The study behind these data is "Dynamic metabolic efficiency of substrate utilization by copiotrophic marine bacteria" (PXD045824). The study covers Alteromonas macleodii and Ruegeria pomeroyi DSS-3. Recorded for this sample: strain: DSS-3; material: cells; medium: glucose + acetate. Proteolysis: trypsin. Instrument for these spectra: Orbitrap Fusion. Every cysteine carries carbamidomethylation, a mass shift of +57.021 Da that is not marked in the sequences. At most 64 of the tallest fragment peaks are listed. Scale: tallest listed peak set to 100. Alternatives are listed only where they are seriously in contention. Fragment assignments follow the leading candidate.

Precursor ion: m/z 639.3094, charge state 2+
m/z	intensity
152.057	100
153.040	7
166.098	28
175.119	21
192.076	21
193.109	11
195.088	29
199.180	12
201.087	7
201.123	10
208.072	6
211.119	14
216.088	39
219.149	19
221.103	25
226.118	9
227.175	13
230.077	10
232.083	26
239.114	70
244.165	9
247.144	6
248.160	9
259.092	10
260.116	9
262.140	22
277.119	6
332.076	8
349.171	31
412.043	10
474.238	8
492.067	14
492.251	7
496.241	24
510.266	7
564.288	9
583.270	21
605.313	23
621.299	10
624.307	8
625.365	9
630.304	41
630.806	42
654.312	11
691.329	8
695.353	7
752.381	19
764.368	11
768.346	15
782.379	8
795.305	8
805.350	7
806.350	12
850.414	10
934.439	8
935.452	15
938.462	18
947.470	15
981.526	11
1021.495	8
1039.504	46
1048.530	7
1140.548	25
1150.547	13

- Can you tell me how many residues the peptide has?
  12 residues in total.

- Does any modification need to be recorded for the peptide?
  No, there is none to report.

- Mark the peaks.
  y2 +DK at 262.140, y3 +S at 349.171, y4 +F at 496.241, y5 +S at 583.270, y6 +A at 654.312, y7 +N at 768.346, y9 +GI at 938.462, y10 +T at 1039.504, y11 +T at 1140.548, b2 +HT at 239.114, b5 +TGI at 510.266, b6 +N at 624.307, b7 +A at 695.353, b8 +S at 782.379, y10-H2O at 1021.495, b2-H2O at 221.103, b5-H2O at 492.251, b8-H2O at 764.368, a2 at 211.119, precursor-H2O++ at 630.304, precursor-H2O++ isotope at 630.806

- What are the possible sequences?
  HTTGINASFSDK (99%)